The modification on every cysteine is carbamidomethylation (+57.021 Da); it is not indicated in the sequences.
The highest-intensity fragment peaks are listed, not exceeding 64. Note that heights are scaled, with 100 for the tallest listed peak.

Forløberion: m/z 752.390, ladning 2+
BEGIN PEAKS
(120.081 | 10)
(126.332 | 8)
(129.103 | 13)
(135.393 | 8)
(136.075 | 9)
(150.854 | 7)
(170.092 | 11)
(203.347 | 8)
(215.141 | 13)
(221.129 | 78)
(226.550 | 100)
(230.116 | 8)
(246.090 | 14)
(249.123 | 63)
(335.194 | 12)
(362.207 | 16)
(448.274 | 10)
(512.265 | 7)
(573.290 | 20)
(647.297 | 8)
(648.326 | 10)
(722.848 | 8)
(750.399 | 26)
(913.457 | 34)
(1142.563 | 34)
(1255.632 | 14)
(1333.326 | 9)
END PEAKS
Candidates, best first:
1) TFITQYSSQITSK, probability 99%
Theoretical neutral mass: 1502.7617 Da | Explained intensity: 58% | Bond coverage: 6 of 12 | Observed mass: 1502.765 Da | Order not fixed by the main ion series: T1-F2, T4-Q5, S7-Q9, T11-K13
Fragment matches:
  221.129 a(2)
  249.123 b(2)
  1142.563 y(10)
  913.457 y(8)
  750.399 y(7)
  362.207 b(3)
  1255.632 y(11)
  129.103 y(1)-H2O
  335.194 y(3)
  448.274 y(4)
  120.081 Imm-F
  136.075 Imm-Y
  512.265 y(9)-H2O++

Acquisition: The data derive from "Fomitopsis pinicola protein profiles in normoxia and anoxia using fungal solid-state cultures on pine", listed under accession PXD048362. Organism of origin: Fomitopsis pinicola. The proteins had been digested by trypsin. Instrument = Orbitrap Exploris 480.